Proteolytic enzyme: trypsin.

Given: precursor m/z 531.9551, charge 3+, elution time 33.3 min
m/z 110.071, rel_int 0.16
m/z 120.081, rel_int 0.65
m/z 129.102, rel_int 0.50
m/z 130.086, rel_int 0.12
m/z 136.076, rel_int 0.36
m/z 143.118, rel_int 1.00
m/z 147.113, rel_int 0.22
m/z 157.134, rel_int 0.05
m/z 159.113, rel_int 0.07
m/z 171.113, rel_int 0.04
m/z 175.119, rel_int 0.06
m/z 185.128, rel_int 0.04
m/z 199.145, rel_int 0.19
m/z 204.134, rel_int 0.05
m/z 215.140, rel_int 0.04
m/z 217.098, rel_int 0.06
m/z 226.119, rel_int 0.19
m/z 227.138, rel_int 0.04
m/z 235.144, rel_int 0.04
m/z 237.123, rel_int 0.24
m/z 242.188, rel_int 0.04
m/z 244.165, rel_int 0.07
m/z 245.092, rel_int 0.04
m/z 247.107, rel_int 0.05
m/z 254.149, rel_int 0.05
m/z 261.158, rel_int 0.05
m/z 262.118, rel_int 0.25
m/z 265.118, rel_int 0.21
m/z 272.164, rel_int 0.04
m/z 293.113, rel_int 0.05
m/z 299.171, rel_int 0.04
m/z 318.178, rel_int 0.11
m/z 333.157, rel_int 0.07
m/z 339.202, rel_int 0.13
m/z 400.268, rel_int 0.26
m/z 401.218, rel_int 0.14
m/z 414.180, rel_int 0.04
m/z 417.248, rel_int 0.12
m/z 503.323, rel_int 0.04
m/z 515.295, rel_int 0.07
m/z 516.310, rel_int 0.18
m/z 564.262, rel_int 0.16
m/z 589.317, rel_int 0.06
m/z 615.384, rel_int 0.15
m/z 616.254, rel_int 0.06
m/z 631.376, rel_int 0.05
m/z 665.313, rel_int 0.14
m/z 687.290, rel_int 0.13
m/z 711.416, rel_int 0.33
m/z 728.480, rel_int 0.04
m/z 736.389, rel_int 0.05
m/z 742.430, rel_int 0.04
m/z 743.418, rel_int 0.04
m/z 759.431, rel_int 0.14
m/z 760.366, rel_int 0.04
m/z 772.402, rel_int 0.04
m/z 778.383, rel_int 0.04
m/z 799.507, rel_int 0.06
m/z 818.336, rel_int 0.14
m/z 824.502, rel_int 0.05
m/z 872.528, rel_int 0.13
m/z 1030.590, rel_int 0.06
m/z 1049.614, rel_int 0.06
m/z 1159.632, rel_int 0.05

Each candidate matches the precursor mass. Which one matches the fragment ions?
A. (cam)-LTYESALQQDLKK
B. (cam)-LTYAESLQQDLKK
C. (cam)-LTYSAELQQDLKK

Option A. Series b and y, matched ions: 10 for A, 8 for B and 8 for C.

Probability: 0.90
Peaks accounted for: a1 143.118, y1-18 129.102, immonium Y 136.076, y1 147.113, b4 564.262, y6 759.431, y7 872.528, y1-17 130.086, a2 244.165, y9 1030.590, y5 631.376, b2-18 254.149, y10 1159.632, b1 171.113, b2 272.164, y4 503.323